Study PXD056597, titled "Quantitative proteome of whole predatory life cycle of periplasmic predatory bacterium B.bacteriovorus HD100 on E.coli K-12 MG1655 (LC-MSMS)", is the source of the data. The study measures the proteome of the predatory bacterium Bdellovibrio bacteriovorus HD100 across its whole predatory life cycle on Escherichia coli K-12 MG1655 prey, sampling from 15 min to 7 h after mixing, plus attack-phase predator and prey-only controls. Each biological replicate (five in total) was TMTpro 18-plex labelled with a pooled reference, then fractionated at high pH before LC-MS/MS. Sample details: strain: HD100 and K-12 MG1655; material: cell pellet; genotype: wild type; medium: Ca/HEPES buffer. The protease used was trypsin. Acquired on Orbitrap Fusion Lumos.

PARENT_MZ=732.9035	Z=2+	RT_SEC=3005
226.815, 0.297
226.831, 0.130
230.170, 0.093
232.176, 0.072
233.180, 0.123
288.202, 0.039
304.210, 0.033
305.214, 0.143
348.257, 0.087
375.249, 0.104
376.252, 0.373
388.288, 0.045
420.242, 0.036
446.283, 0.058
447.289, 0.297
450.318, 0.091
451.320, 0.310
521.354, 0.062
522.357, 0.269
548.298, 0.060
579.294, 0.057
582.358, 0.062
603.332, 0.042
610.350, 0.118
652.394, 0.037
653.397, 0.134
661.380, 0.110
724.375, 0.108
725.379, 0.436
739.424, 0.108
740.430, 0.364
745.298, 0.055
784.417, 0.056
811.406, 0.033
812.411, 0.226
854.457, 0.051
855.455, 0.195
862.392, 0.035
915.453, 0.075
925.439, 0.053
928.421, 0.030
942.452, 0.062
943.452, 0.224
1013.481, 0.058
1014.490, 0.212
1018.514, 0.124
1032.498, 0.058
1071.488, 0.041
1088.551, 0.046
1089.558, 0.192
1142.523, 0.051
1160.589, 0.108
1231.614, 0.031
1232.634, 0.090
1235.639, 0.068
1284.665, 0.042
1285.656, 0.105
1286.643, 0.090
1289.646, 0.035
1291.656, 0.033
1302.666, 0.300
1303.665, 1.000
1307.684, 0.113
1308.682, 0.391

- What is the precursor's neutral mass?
  In daltons, 1463.792, from (m/z − 1.00728) × 2.

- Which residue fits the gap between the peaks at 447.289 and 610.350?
  The observed gap, 163.061, agrees with the residue mass of tyrosine (Y), 163.063.

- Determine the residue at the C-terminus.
  Lysine [K].

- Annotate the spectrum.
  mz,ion
451.320,y1 +K(tmtpro)
522.357,y2 +A
653.397,y3 +M
740.430,y4 +S
855.455,y5 +D
1018.514,y6 +Y
1089.558,y7 +A
376.252,b1 +(tmtpro)-A
447.289,b2 +A
610.350,b3 +Y
725.379,b4 +D
812.411,b5 +S
943.452,b6 +M
1014.490,b7 +A
925.439,b6-H2O
348.257,a1
582.358,a3
784.417,a5
915.453,a6
305.214,tag ion

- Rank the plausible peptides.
  (tmtpro)-AAYDSMAK(tmtpro) (near certain, 99%)

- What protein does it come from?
  Urocanate hydratase (hutU, Q6MJM2), residues 295 to 302.

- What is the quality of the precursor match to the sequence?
  Error in ppm: -1.0 (calculated m/z 732.9042).

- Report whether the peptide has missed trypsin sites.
  Missed sites: 0.